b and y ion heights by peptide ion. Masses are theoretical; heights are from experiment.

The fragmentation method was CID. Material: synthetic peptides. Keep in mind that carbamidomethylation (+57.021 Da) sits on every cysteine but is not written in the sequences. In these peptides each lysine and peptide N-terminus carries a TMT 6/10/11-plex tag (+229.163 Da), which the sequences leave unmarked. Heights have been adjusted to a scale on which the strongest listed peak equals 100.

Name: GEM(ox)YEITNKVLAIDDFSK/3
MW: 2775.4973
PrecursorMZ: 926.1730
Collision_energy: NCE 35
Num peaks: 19
610.376 6 y3+
725.403 4 y4+
726.333 1 b4+
770.908 2 b9++
820.442 2 b10++
840.430 4 y5+
855.376 1 b5+
876.984 5 b11++
905.030 100 y12++
912.503 2 b12++
953.514 2 y6+
961.572 2 y13++
968.460 2 b6+
1024.551 3 y7+
1026.093 2 y14++
1026.558 5 b14++
1084.072 7 b15++
1137.635 2 y8+
1181.142 1 y16++

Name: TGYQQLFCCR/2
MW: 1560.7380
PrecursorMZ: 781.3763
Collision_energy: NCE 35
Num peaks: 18
331.218 21 b1+
335.150 8 y2+
388.239 19 b2+
495.180 23 y3+
506.229 3 y7++
551.303 41 b3+
642.249 44 y4+
679.361 51 b4+
755.333 34 y5+
807.420 93 b5+
883.391 34 y6+
920.504 100 b6+
1011.450 38 y7+
1067.572 75 b7+
1174.513 19 y8+
1227.603 23 b8+
1231.535 71 y9+
1387.634 19 b9+

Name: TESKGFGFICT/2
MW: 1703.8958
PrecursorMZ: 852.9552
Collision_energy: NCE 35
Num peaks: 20
280.096 4 y2+
331.218 3 b1+
460.260 8 b2+
481.290 11 b5++
540.249 4 y4+
547.292 3 b3+
554.824 15 b6++
583.335 23 b7++
656.869 100 b8++
713.411 81 b9++
744.339 2 y6+
801.360 5 y7+
904.550 5 b4+
961.572 3 b5+
1108.640 4 b6+
1158.618 2 y8+
1165.662 2 b7+
1245.650 3 y9+
1312.730 3 b8+
1425.814 2 b9+

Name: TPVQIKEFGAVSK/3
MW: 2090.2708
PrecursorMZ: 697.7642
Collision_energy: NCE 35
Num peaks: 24
331.218 14 b1+
376.276 5 y1+
463.308 13 y2+
527.339 2 b3+
562.376 8 y3+
563.373 10 b6++
627.895 12 b7++
633.413 5 y4+
655.398 4 b4+
662.405 6 y8++
690.435 7 y5+
701.429 3 b8++
718.948 4 y9++
729.940 5 b9++
765.458 14 b10++
768.482 3 b5+
782.977 5 y10++
814.992 12 b11++
832.511 2 y11++
837.503 12 y6+
858.508 4 b12++
881.037 100 y12++
966.546 16 y7+
1323.804 1 y8+

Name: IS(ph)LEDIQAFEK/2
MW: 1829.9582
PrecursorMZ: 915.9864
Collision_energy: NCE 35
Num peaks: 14
343.254 1 b1+
376.276 3 y1+
505.318 1 y2+
652.387 2 y3+
723.424 2 y4+
752.379 1 b4+
851.482 3 y5+
867.406 100 b5+
964.567 6 y6+
980.490 1 b6+
1079.593 2 y7+
1208.636 2 y8+
1321.720 2 y9+
1455.697 1 b10+

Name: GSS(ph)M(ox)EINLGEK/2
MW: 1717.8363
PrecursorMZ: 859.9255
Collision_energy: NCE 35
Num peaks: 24
287.192 4 b1+
374.224 9 b2+
376.276 67 y1+
505.318 15 y2+
516.300 3 y7++
541.222 11 b3+
562.340 66 y3+
589.818 20 y8++
673.317 4 y9++
675.424 45 y4+
688.257 8 b4+
716.833 3 y10++
789.467 100 y5+
817.300 41 b5+
902.551 57 y6+
930.384 44 b6+
1031.593 25 y7+
1044.427 18 b7+
1157.511 26 b8+
1178.629 60 y8+
1214.533 9 b9+
1343.575 37 b10+
1345.627 4 y9+
1432.659 4 y10+

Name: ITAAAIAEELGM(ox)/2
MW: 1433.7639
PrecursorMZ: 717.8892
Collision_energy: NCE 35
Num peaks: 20
223.075 15 y2+
336.159 20 y3+
343.254 10 b1+
444.302 5 b2+
465.201 10 y4+
515.339 10 b3+
586.376 15 b4+
594.244 20 y5+
657.413 25 b5+
665.281 50 y6+
770.497 100 b6+
778.365 10 y7+
841.534 40 b7+
849.402 10 y8+
920.439 5 y9+
970.577 40 b8+
1092.524 10 y11+
1099.620 45 b9+
1212.704 55 b10+
1269.725 25 b11+

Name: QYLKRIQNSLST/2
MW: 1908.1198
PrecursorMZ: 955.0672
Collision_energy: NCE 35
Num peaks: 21
358.229 11 b1+
459.754 1 y8++
521.257 11 y5+
630.913 7 b6++
634.376 8 b3+
638.383 2 y9++
649.315 1 y6+
694.925 29 y10++
751.964 48 b8++
776.456 9 y11++
795.480 61 b9++
852.022 86 b10++
895.538 100 b11++
918.500 16 y8+
991.634 11 b4+
1147.735 7 b5+
1260.819 7 b6+
1275.758 13 y9+
1388.842 13 y10+
1502.921 1 b8+
1551.906 14 y11+

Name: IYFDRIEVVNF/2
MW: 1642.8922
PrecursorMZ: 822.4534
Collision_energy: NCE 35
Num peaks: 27
280.129 3 y2+
343.254 18 b1+
379.198 1 y3+
462.761 10 b5++
478.266 3 y4+
506.318 11 b2+
519.303 4 b6++
569.798 9 y9++
583.824 47 b7++
607.309 1 y5+
633.358 35 b8++
651.330 2 y10++
653.386 6 b3+
682.892 66 b9++
720.393 2 y6+
739.914 100 b10++
768.413 51 b4+
876.494 48 y7+
924.514 4 b5+
991.521 6 y8+
1037.598 2 b6+
1138.589 15 y9+
1166.641 10 b7+
1265.709 13 b8+
1301.652 39 y10+
1364.778 15 b9+
1478.820 1 b10+

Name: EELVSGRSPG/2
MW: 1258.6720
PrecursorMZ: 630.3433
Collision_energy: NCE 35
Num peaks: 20
260.124 6 y3+
330.177 2 y7++
359.213 19 b1+
416.225 7 y4+
451.241 4 y9++
473.247 10 y5+
488.255 48 b2+
500.785 100 b7++
544.301 73 b8++
560.279 43 y6+
592.827 100 b9++
601.339 59 b3+
659.347 27 y7+
700.408 46 b4+
772.431 47 y8+
787.440 49 b5+
844.461 14 b6+
901.474 23 y9+
1000.562 1 b7+
1087.594 8 b8+

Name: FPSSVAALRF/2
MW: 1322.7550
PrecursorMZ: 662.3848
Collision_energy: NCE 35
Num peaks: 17
322.187 3 y2+
377.239 43 b1+
435.271 2 y3+
474.291 10 b2+
506.309 9 y4+
561.323 5 b3+
577.346 5 y5+
579.845 71 b9++
648.355 13 b4+
676.414 3 y6+
747.424 8 b5+
763.446 5 y7+
818.461 9 b6+
850.478 3 y8+
889.498 14 b7+
947.531 100 y9+
1002.582 7 b8+